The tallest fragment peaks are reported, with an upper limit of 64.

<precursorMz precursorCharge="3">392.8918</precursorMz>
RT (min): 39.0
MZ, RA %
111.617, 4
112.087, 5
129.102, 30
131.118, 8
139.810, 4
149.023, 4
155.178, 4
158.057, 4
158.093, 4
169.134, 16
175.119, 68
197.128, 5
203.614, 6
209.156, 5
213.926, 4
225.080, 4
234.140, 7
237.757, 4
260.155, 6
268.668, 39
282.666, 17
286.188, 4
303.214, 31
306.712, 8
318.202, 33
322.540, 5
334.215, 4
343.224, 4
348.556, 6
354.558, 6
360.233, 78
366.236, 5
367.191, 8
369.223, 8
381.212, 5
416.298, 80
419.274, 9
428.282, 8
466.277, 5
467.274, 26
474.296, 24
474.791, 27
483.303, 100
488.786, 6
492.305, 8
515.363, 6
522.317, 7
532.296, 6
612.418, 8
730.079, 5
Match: LQRS(+79.97)PVLKR
How sure: 99%
Alternative assignments: none
Mods: phosphorylation on S4
Calculated mass: 1175.6540 Da
Intensity explained: 62%
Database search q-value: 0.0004
Protein's organism: Homo sapiens
Residues whose order the peaks leave open: Q2-S4
Annotation:
483.303  y8-H3PO4++
416.298  y3
360.233  p-H3PO4+++
175.119  y1
303.214  y2
467.274  b4-H3PO4
282.666  b5-H3PO4++
169.134  internal PV-CO
419.274  y7-H3PO4++
306.712  y5++
612.418  y5
234.140  b4-H3PO4++
515.363  y4
532.296  y8++
197.128  internal PV
112.087  R-NH3 immonium
381.212  y6-H2O++
158.093  y1-NH3
286.188  y2-NH3

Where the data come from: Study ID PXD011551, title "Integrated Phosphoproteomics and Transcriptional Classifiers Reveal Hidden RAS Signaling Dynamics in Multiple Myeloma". Taxon: Homo sapiens. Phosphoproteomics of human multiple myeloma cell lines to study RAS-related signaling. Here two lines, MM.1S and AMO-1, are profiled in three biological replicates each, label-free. Sample conditions: health: multiple myeloma; strain: MM.1S; extract: phosphopeptide enrichment (Fe3+-IMAC). Protease used: trypsin. Mass spectrometer Q Exactive Plus, fragmentation HCD.